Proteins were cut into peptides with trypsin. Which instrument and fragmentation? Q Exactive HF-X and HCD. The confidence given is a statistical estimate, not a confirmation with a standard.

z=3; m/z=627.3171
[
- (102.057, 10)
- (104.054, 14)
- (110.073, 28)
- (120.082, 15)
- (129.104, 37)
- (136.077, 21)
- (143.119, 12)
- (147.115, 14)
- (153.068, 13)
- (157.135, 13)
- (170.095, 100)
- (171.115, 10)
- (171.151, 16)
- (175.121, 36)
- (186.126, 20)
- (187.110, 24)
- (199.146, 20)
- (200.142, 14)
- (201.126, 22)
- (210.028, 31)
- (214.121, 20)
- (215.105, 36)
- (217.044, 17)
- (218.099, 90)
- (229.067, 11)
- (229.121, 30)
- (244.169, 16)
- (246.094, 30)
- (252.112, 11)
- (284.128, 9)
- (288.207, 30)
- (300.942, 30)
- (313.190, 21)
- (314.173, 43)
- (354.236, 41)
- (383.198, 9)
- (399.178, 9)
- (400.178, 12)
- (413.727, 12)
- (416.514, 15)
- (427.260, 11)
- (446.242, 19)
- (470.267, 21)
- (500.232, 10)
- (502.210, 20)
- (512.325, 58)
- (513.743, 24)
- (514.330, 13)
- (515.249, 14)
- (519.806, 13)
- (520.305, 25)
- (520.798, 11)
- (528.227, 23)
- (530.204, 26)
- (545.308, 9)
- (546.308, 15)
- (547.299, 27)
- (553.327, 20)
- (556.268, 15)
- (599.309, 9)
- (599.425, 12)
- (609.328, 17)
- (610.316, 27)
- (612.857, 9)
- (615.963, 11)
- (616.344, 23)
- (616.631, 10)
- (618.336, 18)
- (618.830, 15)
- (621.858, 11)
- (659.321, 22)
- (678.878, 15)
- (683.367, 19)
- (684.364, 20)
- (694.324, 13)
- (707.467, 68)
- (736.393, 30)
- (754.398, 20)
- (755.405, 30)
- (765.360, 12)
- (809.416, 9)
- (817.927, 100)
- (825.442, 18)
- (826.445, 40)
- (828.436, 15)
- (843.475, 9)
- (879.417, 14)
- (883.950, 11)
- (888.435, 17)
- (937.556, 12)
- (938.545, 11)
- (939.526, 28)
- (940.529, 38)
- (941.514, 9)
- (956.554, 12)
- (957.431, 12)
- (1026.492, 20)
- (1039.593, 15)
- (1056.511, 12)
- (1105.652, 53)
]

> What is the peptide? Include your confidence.
#1 NMYDNHPATEPPRIPK (0.99)

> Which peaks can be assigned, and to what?
imm(E) 102.057, imm(M) 104.054, imm(H) 110.073, y1-H2O 129.104, imm(Y) 136.077, y1 147.115, a2 218.099, b2-NH3 229.067, y2 244.169, b2 246.094, y6^2 354.236, int(YDNH) 530.204, y10^2 553.327, y11-H2O^2 612.857, y11^2 621.858, y12^2 678.878, y6 707.467, y13^2 736.393, y14-NH3^2 809.416, y14^2 817.927, y8 937.556, y10 1105.652